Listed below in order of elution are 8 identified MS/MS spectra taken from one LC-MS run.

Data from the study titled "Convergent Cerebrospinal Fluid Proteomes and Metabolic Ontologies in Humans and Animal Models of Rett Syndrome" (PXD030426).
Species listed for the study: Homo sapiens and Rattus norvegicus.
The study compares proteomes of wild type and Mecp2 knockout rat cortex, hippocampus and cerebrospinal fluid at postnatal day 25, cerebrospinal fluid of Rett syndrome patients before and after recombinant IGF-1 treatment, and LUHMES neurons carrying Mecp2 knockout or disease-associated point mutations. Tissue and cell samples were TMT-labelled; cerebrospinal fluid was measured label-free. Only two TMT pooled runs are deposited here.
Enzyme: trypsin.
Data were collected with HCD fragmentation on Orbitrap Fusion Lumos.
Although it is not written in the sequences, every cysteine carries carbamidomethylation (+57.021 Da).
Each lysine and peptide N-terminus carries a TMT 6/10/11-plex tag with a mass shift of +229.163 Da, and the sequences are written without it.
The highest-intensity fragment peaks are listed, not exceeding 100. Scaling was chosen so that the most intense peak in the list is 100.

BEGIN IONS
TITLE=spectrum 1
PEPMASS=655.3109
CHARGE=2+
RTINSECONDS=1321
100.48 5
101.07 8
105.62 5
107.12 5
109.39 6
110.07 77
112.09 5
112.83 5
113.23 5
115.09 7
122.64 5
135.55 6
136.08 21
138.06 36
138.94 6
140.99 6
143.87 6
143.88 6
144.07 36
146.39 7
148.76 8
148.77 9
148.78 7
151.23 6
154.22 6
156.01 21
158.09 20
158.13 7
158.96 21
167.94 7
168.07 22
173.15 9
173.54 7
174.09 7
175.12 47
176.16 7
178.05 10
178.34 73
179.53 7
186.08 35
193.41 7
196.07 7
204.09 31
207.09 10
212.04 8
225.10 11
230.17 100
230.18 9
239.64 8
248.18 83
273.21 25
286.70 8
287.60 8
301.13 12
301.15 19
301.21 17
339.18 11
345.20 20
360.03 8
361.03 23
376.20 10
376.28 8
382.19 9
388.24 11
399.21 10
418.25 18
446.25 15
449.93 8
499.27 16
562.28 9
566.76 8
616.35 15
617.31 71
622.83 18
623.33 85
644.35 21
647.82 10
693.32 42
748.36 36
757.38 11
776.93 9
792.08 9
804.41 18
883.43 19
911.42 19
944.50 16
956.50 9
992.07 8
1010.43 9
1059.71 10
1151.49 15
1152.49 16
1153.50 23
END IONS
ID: ASNDMYHSR [confident, 99%]
PTMs: only the fixed ones; Calculated mass: 1308.6084 Da; Precursor neutral mass: 1308.607 Da
Fragment annotation: 230.17 is cleaved tag, 110.07 is imm. H, 617.31 is b4, 175.12 is y1, 693.32 is y5, 748.36 is b5, 273.21 is a1, 136.08 is imm. Y, 158.09 is y1-NH3, 883.43 is a6, 911.42 is b6, 301.21 is b1, 388.24 is b2, 399.21 is y3, 382.19 is y3-NH3, 562.28 is y4, 112.09 is imm. R-NH3

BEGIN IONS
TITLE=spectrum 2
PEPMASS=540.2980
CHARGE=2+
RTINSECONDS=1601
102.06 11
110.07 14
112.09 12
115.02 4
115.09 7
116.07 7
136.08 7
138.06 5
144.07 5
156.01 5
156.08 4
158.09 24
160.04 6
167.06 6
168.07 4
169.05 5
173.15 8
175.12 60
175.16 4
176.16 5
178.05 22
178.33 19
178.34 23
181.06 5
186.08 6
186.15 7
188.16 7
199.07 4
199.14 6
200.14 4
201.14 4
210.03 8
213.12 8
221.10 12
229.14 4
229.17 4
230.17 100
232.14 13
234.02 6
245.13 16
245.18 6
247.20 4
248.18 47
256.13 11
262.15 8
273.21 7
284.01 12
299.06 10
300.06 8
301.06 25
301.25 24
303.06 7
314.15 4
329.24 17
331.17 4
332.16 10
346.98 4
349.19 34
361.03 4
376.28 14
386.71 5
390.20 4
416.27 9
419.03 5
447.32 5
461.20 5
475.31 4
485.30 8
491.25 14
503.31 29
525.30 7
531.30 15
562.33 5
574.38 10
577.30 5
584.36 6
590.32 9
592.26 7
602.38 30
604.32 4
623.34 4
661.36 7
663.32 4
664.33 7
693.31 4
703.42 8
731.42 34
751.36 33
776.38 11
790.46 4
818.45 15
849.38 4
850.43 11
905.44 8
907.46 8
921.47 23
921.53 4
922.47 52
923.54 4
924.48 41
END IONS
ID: VSSVESSR [confident, 99%]
PTMs: only the fixed ones; Calculated mass: 1078.5821 Da; Precursor neutral mass: 1078.581 Da
Fragment annotation: 230.17 is cleaved tag, 175.12 is y1, 731.42 is b5, 349.19 is y3, 751.36 is y7, 602.38 is b4, 503.31 is b3, 301.25 is a1, 158.09 is y1-NH3, 329.24 is b1, 245.13 is y2-NH3, 531.30 is p-H2O++, 818.45 is b6, 112.09 is imm. R-NH3, 102.06 is imm. E, 332.16 is y3-NH3, 574.38 is a4, 416.27 is b2, 262.15 is y2, 703.42 is a5, 485.30 is b3-H2O, 664.33 is y6, 584.36 is b4-H2O, 577.30 is y5, 461.20 is y4-NH3, 331.17 is y3-H2O, 475.31 is a3, 790.46 is a6

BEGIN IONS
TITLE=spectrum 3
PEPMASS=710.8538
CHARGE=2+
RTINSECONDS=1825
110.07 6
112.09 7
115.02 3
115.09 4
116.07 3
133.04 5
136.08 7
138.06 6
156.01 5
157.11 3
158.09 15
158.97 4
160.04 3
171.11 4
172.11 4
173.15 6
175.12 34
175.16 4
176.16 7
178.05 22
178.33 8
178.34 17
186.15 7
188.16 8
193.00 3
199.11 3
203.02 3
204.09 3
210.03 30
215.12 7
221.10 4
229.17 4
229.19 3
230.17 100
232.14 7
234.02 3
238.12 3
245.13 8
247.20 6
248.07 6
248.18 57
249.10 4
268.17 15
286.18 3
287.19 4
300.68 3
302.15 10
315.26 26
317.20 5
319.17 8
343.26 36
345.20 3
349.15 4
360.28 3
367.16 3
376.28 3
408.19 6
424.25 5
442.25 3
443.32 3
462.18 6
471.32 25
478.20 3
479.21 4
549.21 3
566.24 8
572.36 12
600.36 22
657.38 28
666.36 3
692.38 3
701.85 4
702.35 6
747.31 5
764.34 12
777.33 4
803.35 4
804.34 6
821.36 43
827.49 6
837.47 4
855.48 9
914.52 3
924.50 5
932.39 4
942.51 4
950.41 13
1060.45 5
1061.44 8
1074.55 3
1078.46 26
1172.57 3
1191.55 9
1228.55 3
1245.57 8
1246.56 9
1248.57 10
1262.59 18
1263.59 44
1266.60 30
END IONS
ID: LQEGPTSCSGR [confident, 99%]
PTMs: only the fixed ones; Calculated mass: 1419.6979 Da; Precursor neutral mass: 1419.693 Da
Fragment annotation: 230.17 is cleaved tag, 821.36 is y8, 343.26 is b1, 175.12 is y1, 657.38 is b4, 1078.46 is y10, 315.26 is a1, 471.32 is b2, 600.36 is b3, 158.09 is y1-NH3, 950.41 is y9, 572.36 is a3, 764.34 is y7, 302.15 is y3-NH3, 855.48 is b6, 319.17 is y3, 566.24 is y5, 1061.44 is y10-NH3, 215.12 is y2-NH3, 112.09 is imm. R-NH3, 232.14 is y2, 462.18 is y4-NH3, 804.34 is y8-NH3, 702.35 is p-NH3++, 827.49 is a6, 248.07 is internal-SC, 133.04 is imm. C(cam), 924.50 is b7-H2O, 747.31 is y7-NH3, 1060.45 is y10-H2O, 479.21 is y4, 171.11 is internal-PT-CO, 701.85 is p-H2O++, 803.35 is y8-H2O, 932.39 is y9-H2O, 837.47 is b6-H2O, 942.51 is b7, 443.32 is a2, 549.21 is y5-NH3, 157.11 is y1-H2O, 199.11 is internal-PT, 914.52 is a7

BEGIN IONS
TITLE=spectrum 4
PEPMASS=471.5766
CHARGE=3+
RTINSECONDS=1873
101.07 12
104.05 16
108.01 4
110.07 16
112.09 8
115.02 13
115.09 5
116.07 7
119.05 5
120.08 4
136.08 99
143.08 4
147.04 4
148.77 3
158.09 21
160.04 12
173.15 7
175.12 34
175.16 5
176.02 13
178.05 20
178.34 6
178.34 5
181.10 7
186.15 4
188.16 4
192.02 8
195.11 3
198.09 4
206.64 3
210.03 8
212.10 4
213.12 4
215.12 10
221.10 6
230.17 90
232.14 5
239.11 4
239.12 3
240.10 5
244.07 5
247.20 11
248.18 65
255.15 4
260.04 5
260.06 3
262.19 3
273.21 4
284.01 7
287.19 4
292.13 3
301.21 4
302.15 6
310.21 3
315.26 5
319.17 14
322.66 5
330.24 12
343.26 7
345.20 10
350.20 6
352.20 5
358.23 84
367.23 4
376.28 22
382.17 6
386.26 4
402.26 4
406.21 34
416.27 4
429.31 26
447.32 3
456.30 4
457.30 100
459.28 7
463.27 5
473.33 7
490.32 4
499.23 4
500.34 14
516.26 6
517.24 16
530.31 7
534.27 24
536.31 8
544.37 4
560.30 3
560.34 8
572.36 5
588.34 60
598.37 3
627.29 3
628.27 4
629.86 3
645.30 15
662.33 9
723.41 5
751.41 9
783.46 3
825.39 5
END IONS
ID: QVMYQQSSGR [confident, 99%]
PTMs: only the fixed ones; Calculated mass: 1411.7081 Da; Precursor neutral mass: 1411.708 Da
Fragment annotation: 457.30 is b2, 136.08 is imm. Y, 230.17 is cleaved tag, 358.23 is b1, 588.34 is b3, 406.21 is y4, 175.12 is y1, 429.31 is a2, 534.27 is y5, 158.09 is y1-NH3, 104.05 is imm. M, 517.24 is y5-NH3, 645.30 is y6-NH3, 319.17 is y3, 101.07 is imm. Q, 330.24 is a1, 215.12 is y2-NH3, 662.33 is y6, 751.41 is b4, 560.34 is a3, 112.09 is imm. R-NH3, 516.26 is y5-H2O, 302.15 is y3-NH3, 232.14 is y2, 825.39 is y7, 723.41 is a4, 322.66 is y6-H2O++, 292.13 is internal-YQ

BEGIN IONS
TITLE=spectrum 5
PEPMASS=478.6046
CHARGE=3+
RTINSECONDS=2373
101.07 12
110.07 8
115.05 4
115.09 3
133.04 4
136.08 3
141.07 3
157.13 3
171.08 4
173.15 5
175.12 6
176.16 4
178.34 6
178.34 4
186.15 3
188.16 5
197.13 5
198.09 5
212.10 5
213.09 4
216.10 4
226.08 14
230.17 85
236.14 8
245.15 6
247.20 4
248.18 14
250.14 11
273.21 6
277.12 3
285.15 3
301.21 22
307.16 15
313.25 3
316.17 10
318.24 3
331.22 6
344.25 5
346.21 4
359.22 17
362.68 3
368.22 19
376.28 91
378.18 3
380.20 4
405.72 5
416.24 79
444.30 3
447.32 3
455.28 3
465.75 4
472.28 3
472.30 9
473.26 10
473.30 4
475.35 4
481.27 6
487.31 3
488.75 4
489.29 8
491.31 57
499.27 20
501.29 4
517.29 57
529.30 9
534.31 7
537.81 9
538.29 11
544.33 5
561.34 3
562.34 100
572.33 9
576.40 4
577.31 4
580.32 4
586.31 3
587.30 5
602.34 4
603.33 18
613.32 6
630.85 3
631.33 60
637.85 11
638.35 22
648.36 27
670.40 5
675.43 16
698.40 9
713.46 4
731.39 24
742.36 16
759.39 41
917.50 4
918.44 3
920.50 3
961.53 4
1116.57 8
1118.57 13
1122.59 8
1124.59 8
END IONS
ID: ADTNQLADK [confident, 99%]
PTMs: only the fixed ones; Calculated mass: 1432.7928 Da; Precursor neutral mass: 1432.792 Da
Fragment annotation: 562.34 is y3, 376.28 is y1, 230.17 is cleaved tag, 416.24 is b2, 631.33 is b4, 491.31 is y2, 517.29 is b3, 759.39 is b5, 731.39 is a5, 301.21 is b1, 499.27 is b3-H2O, 603.33 is a4, 742.36 is b5-NH3, 675.43 is y4, 101.07 is imm. Q, 489.29 is a3, 1116.57 is y8-NH3, 273.21 is a1, 613.32 is b4-H2O, 544.33 is y3-H2O, 198.09 is internal-TN-H2O, 473.30 is y2-H2O, 216.10 is internal-TN

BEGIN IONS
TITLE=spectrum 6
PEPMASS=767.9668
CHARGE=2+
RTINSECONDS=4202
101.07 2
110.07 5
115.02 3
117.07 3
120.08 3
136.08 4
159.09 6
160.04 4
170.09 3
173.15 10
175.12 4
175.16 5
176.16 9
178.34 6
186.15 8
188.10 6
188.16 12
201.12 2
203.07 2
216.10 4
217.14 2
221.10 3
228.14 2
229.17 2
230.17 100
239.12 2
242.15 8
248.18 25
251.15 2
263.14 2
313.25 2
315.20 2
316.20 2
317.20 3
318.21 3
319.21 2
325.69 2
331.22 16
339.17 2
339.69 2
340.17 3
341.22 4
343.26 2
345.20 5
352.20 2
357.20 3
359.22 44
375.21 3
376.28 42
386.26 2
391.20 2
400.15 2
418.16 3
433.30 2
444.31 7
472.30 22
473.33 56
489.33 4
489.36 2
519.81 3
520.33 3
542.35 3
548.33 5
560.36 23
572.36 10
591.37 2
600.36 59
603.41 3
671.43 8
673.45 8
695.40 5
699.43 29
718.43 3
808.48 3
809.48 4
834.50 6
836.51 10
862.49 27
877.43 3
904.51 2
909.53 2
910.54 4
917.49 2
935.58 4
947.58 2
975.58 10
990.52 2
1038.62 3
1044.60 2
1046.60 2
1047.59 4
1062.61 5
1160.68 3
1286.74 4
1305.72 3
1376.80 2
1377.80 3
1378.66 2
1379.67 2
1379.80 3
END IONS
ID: ELQVYISPK [confident, 99%]
PTMs: only the fixed ones; Calculated mass: 1533.9172 Da; Precursor neutral mass: 1533.919 Da
Fragment annotation: 230.17 is cleaved tag, 600.36 is b3, 473.33 is y2, 359.22 is b1, 376.28 is y1, 699.43 is b4, 862.49 is b5, 560.36 is y3, 472.30 is b2, 331.22 is a1, 836.51 is y5, 572.36 is a3, 975.58 is b6, 673.45 is y4, 671.43 is a4, 242.15 is internal-LQ, 444.31 is a2, 834.50 is a5, 1062.61 is b7, 341.22 is internal-LQV, 136.08 is imm. Y, 935.58 is y6, 542.35 is y3-H2O, 947.58 is a6, 228.14 is internal-QV, 201.12 is internal-IS, 263.14 is internal-VY, 1044.60 is b7-H2O, 101.07 is imm. Q, 391.20 is internal-QVY

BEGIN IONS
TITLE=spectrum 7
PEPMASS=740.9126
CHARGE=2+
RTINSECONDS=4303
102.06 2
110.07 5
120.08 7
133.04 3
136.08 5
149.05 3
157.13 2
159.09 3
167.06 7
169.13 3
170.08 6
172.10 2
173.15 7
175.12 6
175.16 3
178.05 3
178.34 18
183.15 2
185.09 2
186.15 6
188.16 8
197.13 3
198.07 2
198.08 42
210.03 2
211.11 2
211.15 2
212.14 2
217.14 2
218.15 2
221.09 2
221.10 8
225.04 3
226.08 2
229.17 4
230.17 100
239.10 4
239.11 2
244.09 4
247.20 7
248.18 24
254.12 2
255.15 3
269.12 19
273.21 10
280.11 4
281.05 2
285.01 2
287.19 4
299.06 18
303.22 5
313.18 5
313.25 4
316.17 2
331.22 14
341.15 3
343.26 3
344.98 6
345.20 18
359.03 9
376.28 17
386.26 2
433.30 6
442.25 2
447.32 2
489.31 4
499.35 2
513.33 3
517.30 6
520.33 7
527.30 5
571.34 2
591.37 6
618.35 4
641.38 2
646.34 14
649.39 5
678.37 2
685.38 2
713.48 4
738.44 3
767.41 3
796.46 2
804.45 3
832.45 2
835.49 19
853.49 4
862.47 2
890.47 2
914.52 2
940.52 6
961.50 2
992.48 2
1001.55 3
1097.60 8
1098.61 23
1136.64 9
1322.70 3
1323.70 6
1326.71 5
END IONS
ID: DPVSGFCLK [fairly confident, 90%]
PTMs: only the fixed ones; Calculated mass: 1479.8161 Da; Precursor neutral mass: 1479.811 Da
Fragment annotation: 230.17 is cleaved tag, 345.20 is b1, 376.28 is y1, 1136.64 is y8, 120.08 is imm. F, 940.52 is y6, 649.39 is y3, 853.49 is y5, 133.04 is imm. C(cam), 513.33 is a3, 804.45 is a6, 832.45 is b6, 992.48 is b7, 685.38 is b5, 442.25 is b2, 796.46 is y4

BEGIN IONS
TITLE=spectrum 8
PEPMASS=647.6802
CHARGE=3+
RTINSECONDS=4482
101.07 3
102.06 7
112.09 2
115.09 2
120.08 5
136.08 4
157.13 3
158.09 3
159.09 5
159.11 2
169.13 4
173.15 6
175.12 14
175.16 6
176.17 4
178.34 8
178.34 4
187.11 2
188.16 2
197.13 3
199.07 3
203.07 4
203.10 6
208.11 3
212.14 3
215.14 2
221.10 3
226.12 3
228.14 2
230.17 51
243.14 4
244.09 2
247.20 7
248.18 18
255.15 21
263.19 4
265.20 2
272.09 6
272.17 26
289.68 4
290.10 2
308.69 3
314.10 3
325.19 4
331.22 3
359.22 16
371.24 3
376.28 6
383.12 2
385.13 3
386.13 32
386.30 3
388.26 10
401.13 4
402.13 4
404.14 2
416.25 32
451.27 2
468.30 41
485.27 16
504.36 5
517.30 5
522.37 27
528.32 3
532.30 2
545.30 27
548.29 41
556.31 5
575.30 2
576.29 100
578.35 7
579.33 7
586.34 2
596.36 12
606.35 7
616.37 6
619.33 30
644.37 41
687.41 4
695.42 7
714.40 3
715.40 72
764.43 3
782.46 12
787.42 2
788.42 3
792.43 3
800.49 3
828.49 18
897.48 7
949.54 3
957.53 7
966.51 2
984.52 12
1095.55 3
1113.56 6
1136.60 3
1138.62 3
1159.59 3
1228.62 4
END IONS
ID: EWVAIESDSVQPVPR [confident, 99%]
PTMs: only the fixed ones; Calculated mass: 1940.0206 Da; Precursor neutral mass: 1940.019 Da
Fragment annotation: 715.40 is b4, 230.17 is cleaved tag, 644.37 is b3, 468.30 is y4, 545.30 is b2, 272.17 is y2, 255.15 is y2-NH3, 828.49 is b5, 359.22 is b1, 175.12 is y1, 984.52 is y9, 782.46 is y7, 596.36 is y5, 579.33 is y5-NH3, 957.53 is b6, 897.48 is y8, 695.42 is y6, 102.06 is imm. E, 1113.56 is y10, 616.37 is a3, 272.09 is internal-SDS-H2O, 517.30 is a2, 159.09 is imm. W, 1228.62 is b9-H2O, 325.19 is internal-VQP, 687.41 is a4, 158.09 is y1-NH3, 1095.55 is y10-H2O, 800.49 is a5, 101.07 is imm. Q, 331.22 is a1, 1159.59 is b8, 371.24 is y3, 290.10 is internal-SDS, 451.27 is y4-NH3, 112.09 is imm. R-NH3, 966.51 is y9-H2O